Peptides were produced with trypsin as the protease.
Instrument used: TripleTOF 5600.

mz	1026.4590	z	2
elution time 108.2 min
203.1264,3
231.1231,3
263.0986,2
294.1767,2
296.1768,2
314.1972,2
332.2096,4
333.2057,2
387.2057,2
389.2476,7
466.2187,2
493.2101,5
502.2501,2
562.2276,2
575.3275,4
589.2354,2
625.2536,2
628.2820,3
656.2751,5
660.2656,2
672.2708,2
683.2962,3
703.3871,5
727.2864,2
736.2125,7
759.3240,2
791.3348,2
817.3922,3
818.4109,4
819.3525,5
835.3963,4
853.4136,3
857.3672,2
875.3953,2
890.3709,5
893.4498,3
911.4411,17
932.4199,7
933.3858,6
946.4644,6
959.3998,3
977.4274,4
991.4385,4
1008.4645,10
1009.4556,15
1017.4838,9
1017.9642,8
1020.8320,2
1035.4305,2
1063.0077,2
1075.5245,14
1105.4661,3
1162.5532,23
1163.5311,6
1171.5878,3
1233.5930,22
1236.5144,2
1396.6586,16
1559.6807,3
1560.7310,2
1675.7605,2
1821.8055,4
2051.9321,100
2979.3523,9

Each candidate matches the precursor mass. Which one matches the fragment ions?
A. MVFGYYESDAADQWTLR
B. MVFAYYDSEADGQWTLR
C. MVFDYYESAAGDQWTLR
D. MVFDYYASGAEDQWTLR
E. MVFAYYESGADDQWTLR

Selected: D, MVFDYYASGAEDQWTLR. b and y ion matches: 8 for A, 8 for B, 12 for C, 14 for D and 6 for E.

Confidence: 0.99
Interpreted peaks: y10 1162.55, y11 1233.59, y12 1396.66, y9 1075.52, parent-NH3++ 1017.96, y3 389.25, b6 819.35, b4 493.21, b7 890.37, y5 703.39, b5 656.28, y4 575.33, y6 818.41, y15 1821.81, a5 628.28, b8-H2O 959.40, b10 1105.47